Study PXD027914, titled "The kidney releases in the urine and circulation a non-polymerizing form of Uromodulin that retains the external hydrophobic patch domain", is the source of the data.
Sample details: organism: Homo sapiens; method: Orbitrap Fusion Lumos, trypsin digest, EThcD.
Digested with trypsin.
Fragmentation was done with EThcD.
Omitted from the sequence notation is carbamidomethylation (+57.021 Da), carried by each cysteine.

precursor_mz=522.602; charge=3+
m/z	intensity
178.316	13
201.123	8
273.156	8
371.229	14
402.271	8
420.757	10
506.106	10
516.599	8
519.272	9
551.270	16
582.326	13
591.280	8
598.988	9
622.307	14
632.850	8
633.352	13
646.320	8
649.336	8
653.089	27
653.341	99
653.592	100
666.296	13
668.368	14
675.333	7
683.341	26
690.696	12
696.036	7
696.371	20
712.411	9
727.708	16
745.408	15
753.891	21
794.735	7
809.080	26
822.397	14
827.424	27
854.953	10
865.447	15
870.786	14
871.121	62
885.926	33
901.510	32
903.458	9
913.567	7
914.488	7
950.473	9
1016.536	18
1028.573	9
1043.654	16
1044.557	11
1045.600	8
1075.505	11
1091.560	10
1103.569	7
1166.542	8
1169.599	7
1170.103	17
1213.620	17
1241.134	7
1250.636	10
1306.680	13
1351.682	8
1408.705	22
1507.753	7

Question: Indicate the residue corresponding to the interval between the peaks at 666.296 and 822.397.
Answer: Observed 156.101, residue mass 156.101, matched to arginine (R).

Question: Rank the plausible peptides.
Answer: VTAIDLDRDSFTGR (very high)

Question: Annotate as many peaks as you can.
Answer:
591.280 y10²⁺
683.341 y12²⁺
551.270 z5
666.296 z6
822.397 z7
675.333 z12²⁺
201.123 b2
402.271 c4
745.408 c7
901.510 c8
1016.536 c9
1103.569 c10
1250.636 c11
1351.682 c12
1408.705 c13
1166.542 z10+H
516.599 prec-H2O³⁺